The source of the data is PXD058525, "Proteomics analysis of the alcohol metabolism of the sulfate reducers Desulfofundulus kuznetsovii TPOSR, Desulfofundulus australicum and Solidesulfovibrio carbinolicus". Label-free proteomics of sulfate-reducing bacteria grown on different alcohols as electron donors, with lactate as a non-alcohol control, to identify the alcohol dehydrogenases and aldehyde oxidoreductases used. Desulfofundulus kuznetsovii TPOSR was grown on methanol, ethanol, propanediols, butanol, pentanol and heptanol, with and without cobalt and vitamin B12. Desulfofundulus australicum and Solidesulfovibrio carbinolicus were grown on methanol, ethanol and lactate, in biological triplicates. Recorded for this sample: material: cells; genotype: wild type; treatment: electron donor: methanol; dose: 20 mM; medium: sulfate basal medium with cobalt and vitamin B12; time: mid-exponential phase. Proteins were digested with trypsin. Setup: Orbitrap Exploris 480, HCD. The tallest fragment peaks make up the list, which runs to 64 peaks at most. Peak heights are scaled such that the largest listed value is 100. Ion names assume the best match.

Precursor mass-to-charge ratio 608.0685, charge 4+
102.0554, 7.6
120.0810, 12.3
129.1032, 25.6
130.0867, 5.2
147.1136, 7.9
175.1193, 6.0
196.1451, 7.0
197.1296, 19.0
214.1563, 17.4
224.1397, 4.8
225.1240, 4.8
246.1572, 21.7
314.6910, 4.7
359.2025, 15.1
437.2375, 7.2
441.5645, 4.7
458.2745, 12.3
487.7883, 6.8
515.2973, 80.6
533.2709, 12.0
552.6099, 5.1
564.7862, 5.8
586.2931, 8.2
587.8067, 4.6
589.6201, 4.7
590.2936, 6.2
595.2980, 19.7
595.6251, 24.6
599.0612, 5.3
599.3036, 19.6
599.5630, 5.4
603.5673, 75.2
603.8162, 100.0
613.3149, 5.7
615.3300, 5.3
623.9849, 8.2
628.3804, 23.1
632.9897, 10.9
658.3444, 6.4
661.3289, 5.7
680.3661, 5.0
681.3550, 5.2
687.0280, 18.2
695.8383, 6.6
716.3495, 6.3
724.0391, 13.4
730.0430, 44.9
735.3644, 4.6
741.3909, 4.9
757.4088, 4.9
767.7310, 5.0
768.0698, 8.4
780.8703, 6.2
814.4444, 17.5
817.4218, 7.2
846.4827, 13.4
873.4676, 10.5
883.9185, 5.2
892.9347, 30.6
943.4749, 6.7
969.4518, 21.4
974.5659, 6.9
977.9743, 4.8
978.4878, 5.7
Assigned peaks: 175.1193 y(1)+ +R, 359.2025 y(3)+ +SP, 458.2745 y(4)+ +V, 515.2973 y(5)+ +G, 628.3804 y(6)+ +I, 314.6910 y(6)++, 757.4088 y(7)+ +E, 814.4444 y(8)+ +G, 943.4749 y(9)+ +E, 658.3444 y(12)++ +KPF, 687.0280 y(19)+++, 730.0430 y(20)+++ +E, 767.7310 y(21)+++ +I, 224.1397 b(2)-H2O+, 225.1240 b(2)-NH3+, 613.3149 b(11)-NH3++, 735.3644 b(13)-NH3++, 892.9347 b(16)-NH3++, 977.9743 b(18)-NH3++, 214.1563 a(2)+, 603.5673 p-H2O++++, 603.8162 p-NH3++++, 102.0554 imm(E), 120.0810 imm(F), 768.0698 y(21)+++ M+1
Rank 1: QIESEAKRGDKPFEGEIGVSPR
How sure: high, 99%
Theoretical neutral mass: 2428.2347 Da; Mass error: +4.2 ppm; Explained intensity: 58%; Backbone bonds with an ion: 12 of 21; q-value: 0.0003; Source protein: Clp protease ClpC (C3Y92_06035, A0A4P6HI48); Location: 167-188